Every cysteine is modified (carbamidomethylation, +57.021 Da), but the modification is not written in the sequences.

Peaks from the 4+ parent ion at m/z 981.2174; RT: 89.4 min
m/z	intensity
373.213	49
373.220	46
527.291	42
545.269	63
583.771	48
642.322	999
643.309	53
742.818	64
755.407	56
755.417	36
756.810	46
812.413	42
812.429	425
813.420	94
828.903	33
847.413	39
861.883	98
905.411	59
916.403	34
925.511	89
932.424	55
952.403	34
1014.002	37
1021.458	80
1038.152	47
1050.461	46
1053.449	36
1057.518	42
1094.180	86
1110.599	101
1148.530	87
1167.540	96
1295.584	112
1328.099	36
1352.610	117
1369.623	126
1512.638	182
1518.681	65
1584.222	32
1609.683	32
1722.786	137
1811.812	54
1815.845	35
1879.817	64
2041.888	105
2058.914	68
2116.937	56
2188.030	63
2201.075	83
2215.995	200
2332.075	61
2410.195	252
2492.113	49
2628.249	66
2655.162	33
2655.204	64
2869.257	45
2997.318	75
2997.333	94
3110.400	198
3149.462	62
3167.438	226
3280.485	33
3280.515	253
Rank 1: KIDEN(deam)GYMTIEGCPISSYGVFQYSAGQLGLPGDPTR - 0.90
Modified residues: deamidation on N5 | Chemical formula: C172H261N43O58S2 | Theoretical neutral mass: 3920.8237 Da | Mass error: +4.3 ppm | Bond coverage: 19 of 35 | Order not fixed by the main ion series: K1-M8, S17-G19, F21-A25, G32-D33, P34-R36
Fragment matches:
y3 373.220
y10^2 527.291
y5 545.269
b10^2 583.771
y6 642.322
y7 755.407
b13^2 756.810
y8 812.429
b15^2 861.883
b16^2 905.411
y9 925.511
b8 952.403
b18-H2O^2 1021.458
b19-NH3^2 1050.461
b9 1053.449
y11 1110.599
b10-H2O 1148.530
b11 1295.584
b12 1352.610
y26-H2O^2 1369.623
b13 1512.638
b29^2 1584.222
b14 1609.683
b15 1722.786
b17-NH3 1879.817
b18-H2O 2041.888
b19 2116.937
b20 2215.995
y23 2410.195
b26 2869.257
b27 2997.333
b28 3110.400
b29-H2O 3149.462
b29 3167.438
b30 3280.515

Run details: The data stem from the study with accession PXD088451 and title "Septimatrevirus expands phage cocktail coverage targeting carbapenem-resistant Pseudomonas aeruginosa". Protein digestion was performed with trypsin. Instrument for these spectra: timsTOF HT.